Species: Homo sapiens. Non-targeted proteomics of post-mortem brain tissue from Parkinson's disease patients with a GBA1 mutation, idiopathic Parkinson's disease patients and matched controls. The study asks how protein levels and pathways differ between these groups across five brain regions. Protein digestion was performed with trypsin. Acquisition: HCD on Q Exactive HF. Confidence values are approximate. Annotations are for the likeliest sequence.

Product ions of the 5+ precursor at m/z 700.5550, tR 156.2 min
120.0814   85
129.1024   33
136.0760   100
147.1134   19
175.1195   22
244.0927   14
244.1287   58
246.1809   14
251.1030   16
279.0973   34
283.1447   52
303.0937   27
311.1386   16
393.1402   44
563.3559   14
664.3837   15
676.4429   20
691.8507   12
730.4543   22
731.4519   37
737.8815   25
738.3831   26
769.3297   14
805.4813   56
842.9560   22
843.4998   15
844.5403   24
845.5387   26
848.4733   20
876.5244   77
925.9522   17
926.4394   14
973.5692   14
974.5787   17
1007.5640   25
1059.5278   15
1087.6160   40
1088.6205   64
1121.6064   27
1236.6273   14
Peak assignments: 175.1195 y1 +R, 664.3837 y11++, 842.9560 y14++ +DEI, 769.3297 b8, 1236.6273 y21-NH3++, 120.0814 Imm-F
Suggested sequence: ACVVHGSDLKDMTSEQLDEILKNHTEIVFAR
Probability: 60%